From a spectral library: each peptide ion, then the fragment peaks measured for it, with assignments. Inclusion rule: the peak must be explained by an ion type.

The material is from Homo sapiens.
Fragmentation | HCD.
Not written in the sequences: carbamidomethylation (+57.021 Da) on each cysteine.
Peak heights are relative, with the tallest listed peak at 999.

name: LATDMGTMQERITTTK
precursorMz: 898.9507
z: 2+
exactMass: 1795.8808
mz: [101.07,129.10,130.09,147.11,157.13,185.13,217.08,248.16,286.18,349.21,401.20,450.25,698.85,719.45,806.89,842.40,889.95,976.54,1090.57,1107.57,1208.62,1265.65,1396.70]
ab: [128,564,375,720,437,698,139,485,165,375,336,180,999,152,769,197,867,322,378,193,145,853,186]
assignment: ["immonium Q","y1-H2O","y1-NH3","y1","a2","b2","int(TD)","y2","b3","y3","b4","y4","y12^2","y6","y14^2","y15^2","prec-H2O^2","y8","y9-NH3","y9","y10","y11","y12"]
Estimated confidence: confident

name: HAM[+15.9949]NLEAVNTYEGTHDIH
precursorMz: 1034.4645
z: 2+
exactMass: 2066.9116
mz: [110.07,156.08,181.11,209.10,269.16,470.18,521.25,583.26,679.31,712.31,783.34,900.39,956.93,1002.47,1025.95,1186.51,1285.59,1356.60]
ab: [534,419,120,562,186,149,110,191,354,219,107,702,391,999,607,362,142,216]
assignment: ["immonium H","y1","a2","b2","y2","b4","y4","b5","y6","b6","b7","b16^2","b17^2","prec-CH4SO^2","prec-NH3^2","y10","y11","y12"]
Estimated confidence: confident

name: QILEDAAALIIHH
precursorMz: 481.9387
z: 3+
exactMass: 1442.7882
mz: [101.07,102.06,110.07,156.08,157.13,159.08,185.13,187.07,199.18,214.16,215.14,224.14,227.18,242.15,243.13,251.15,258.11,260.16,275.12,293.14,298.10,316.11,329.14,337.22,352.22,358.16,364.23,406.22,477.32,519.30,581.29,632.39,652.33,670.33,703.43,723.37,741.38,774.46,794.40]
ab: [59,213,756,999,181,104,327,188,278,359,273,113,200,96,231,358,184,124,790,473,98,97,99,111,113,142,328,622,57,692,397,397,465,103,352,391,61,127,255]
assignment: ["a1","immonium E","immonium H","y1","int(AL-CO)","int(DA-CO)","int(AL)","int(DA)","int(IL-CO)","a2","int(LE-CO)","b2-H2O","int(IL)","b2","int(LE)","int(IH)","int(DAA)","y4^2","y2-H2O","y2","int(EDA-H2O)","int(EDA)","int(DAAA)","b3-H2O","y6^2","int(LED)","int(IIH)","y3","int(LIIH)","y4","b5-H2O","y5","b6-H2O","b6","y6","b7-H2O","b7","y7","b8-H2O"]
Estimated confidence: confident